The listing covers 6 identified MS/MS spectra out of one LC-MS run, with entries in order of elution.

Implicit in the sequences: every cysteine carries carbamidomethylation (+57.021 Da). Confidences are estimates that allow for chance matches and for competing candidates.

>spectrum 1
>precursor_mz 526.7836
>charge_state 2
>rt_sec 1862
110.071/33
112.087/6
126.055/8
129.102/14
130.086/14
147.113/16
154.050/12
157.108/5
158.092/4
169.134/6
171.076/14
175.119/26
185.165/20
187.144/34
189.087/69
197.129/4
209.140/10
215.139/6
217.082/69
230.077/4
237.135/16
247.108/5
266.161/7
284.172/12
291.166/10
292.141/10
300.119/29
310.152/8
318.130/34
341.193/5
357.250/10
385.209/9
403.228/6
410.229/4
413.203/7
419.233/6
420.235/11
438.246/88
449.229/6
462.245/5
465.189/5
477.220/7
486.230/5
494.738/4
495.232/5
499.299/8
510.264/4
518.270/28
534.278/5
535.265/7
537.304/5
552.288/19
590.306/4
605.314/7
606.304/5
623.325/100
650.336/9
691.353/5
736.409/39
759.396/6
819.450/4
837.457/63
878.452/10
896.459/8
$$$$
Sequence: RHNLEVER 90%
Fragment matches: 110.071 (imm. H), 112.087 (imm. R-NH3), 157.108 (y1-H2O+), 158.092 (y1-NH3+), 175.119 (y1+), 403.228 (y3+), 518.270 (precursor-NH3++), 650.336 (b5+), 759.396 (y6+), 878.452 (b7+), 896.459 (y7+)

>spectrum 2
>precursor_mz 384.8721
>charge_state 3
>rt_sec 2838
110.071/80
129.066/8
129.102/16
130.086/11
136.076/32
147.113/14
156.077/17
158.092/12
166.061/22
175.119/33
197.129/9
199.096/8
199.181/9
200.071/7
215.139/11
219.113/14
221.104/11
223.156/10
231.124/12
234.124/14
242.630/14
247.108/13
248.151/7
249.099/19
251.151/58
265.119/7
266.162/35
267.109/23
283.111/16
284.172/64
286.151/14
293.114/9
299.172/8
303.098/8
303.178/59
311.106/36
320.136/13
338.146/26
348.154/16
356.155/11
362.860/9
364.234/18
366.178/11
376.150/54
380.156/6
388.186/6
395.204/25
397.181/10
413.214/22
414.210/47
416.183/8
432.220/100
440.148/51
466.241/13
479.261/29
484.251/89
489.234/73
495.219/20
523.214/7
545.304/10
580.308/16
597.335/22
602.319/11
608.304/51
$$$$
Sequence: IHLDEIEQR 99%
Fragment matches: 110.071 (imm. H), 158.092 (y1-NH3+), 175.119 (y1+), 223.156 (a2+), 251.151 (b2+), 286.151 (y2-NH3+), 303.178 (y2+), 364.234 (b3+), 366.178 (internal HLD), 414.210 (y3-H2O+), 432.220 (y3+), 479.261 (b4+), 495.219 (internal HLDE), 545.304 (y4+), 580.308 (a5+), 608.304 (b5+)

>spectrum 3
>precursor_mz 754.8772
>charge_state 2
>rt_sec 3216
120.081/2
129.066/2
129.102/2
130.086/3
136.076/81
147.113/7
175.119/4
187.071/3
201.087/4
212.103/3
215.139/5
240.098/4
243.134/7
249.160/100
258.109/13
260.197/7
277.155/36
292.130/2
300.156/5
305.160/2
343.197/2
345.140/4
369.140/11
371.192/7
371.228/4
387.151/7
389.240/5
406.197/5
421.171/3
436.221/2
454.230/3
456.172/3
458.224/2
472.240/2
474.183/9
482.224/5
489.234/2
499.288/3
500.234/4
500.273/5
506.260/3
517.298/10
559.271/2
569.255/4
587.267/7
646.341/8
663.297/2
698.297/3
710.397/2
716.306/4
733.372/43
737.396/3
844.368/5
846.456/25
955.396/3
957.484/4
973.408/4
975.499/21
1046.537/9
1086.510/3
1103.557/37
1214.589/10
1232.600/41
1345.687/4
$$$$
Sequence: YLEGAEISEQEIK 99%
Fragment matches: 129.066 (internal GA), 129.102 (y1-H2O+), 130.086 (y1-NH3+), 136.076 (imm. Y), 147.113 (y1+), 187.071 (internal EG), 201.087 (internal AE), 215.139 (internal LE-CO), 240.098 (internal EQ-H2O), 243.134 (internal LE), 249.160 (a2+), 258.109 (internal EQ), 260.197 (y2+), 277.155 (b2+), 300.156 (internal LEG), 345.140 (internal SEQ), 369.140 (internal EQE-H2O), 371.192 (internal QEI), 371.228 (y3-H2O+), 387.151 (internal EQE), 389.240 (y3+), 406.197 (b3+), 458.224 (internal ISEQ), 474.183 (internal SEQE), 499.288 (y4-H2O+), 500.234 (internal EQEI), 500.273 (y4-NH3+), 517.298 (y4+), 646.341 (y5+), 663.297 (b6+), 733.372 (y6+), 846.456 (y7+), 957.484 (y8-H2O+), 975.499 (y8+), 1046.537 (y9+), 1103.557 (y10+), 1214.589 (y11-H2O+), 1232.600 (y11+), 1345.687 (y12+)

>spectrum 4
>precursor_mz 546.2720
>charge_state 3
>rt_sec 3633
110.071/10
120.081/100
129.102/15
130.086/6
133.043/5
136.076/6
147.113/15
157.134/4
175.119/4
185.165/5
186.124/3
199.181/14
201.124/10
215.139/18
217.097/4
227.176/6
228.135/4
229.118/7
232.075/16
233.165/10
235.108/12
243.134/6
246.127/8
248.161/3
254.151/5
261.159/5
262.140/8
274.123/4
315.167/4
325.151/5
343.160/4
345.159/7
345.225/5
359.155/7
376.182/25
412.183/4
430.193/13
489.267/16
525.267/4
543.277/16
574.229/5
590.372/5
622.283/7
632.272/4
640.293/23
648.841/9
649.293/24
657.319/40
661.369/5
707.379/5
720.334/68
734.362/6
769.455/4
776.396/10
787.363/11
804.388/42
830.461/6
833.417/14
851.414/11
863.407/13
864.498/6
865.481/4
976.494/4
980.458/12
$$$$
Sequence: KGEDLNFLACINDK 99%
Fragment matches: 120.081 (imm. F), 129.102 (y1-H2O+), 130.086 (y1-NH3+), 133.043 (imm. C(cam)), 147.113 (y1+), 186.124 (b2+), 201.124 (internal DL-CO), 228.135 (internal LN), 229.118 (internal DL), 232.075 (internal AC), 233.165 (internal FL-CO), 246.127 (internal CI-CO), 261.159 (internal FL), 262.140 (y2+), 274.123 (internal CI), 315.167 (b3+), 325.151 (y5++), 343.160 (internal DLN), 345.159 (internal LAC), 359.155 (y3-NH3+), 376.182 (y3+), 412.183 (b4-H2O+), 430.193 (b4+), 489.267 (y4+), 525.267 (b5-H2O+), 543.277 (b5+), 632.272 (y5-NH3+), 640.293 (b6-NH3+), 649.293 (y5+), 657.319 (b6+), 720.334 (y6+), 776.396 (a7+), 787.363 (b7-NH3+), 804.388 (b7+), 833.417 (y7+)

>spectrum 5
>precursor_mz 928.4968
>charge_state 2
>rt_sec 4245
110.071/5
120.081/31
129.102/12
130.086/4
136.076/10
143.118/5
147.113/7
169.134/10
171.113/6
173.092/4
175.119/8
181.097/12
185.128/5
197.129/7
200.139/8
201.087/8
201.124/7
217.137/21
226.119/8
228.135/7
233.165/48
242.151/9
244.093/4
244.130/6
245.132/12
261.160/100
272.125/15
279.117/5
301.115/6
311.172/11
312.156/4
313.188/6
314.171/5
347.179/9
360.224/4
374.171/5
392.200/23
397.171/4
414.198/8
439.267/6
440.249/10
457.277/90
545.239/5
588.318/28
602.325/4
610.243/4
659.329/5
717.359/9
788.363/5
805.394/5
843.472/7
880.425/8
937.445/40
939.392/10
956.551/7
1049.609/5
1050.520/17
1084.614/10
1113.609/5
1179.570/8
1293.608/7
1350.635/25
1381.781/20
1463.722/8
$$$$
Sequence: IMETPSIQILQAELNR 90%
Fragment matches: 175.119 (y1+), 217.137 (a2+), 245.132 (b2+), 374.171 (b3+), 602.325 (y5+), 843.472 (y7+), 956.551 (y8+), 1084.614 (y9+), 1381.781 (y12+)
Probable co-eluting peptide: LFMLGNEIGYEMPVNK (2+), giving 147.113 (y1+), 261.160 (b2+), 360.224 (y3+), 392.200 (b3+), 457.277 (y4+), 588.318 (y5+), 717.359 (y6+), 805.394 (b7+), 880.425 (y7+), 937.445 (y8+), 1179.570 (y10+), 1293.608 (y11+), 1350.635 (y12+), 1463.722 (y13+)

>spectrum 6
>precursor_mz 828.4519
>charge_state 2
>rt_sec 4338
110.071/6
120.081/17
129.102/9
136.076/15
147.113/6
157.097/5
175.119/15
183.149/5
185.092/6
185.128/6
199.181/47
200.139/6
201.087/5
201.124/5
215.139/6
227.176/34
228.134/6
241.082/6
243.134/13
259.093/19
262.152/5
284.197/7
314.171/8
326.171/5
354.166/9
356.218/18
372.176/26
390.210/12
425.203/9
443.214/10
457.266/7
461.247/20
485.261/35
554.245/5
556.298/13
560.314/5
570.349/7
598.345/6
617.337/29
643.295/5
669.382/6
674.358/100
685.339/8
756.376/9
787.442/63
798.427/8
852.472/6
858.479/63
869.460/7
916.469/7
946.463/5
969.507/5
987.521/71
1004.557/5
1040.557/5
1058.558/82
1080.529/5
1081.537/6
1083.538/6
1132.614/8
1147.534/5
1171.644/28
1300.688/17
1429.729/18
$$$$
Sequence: LIEELAEALGGVAGASR 99%
Fragment matches: 129.102 (internal GV-CO), 157.097 (internal GV), 175.119 (y1+), 185.128 (internal LA), 199.181 (a2+), 201.087 (internal AE), 215.139 (internal IE-CO), 227.176 (b2+), 228.134 (internal LGG), 241.082 (internal EE-H2O), 243.134 (internal IE), 259.093 (internal EE), 262.152 (y2+), 314.171 (internal ELA), 354.166 (internal IEE-H2O), 356.218 (b3+), 372.176 (internal IEE), 390.210 (y4+), 443.214 (internal EELA), 457.266 (a4+), 461.247 (y5+), 485.261 (b4+), 560.314 (y6+), 570.349 (a5+), 598.345 (b5+), 617.337 (y7+), 669.382 (b6+), 674.358 (y8+), 787.442 (y9+), 798.427 (b7+), 858.479 (y10+), 869.460 (b8+), 969.507 (y11-H2O+), 987.521 (y11+), 1040.557 (y12-H2O+), 1058.558 (y12+), 1171.644 (y13+), 1300.688 (y14+), 1429.729 (y15+)

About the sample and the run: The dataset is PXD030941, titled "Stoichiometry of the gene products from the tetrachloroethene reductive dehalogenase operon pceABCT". This one is from Dehalobacter restrictus. Cell-free extracts and soluble and membrane fractions from cultures grown on H2 with tetrachloroethene were analysed by discovery shotgun proteomics. These runs guided peptide selection for a targeted, heavy-peptide quantification. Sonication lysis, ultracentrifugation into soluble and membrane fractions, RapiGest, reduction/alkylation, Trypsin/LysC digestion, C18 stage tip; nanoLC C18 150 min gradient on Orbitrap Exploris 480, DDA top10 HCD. Proteins were digested with trypsin. Fragmentation: HCD; instrument: Orbitrap Exploris 480.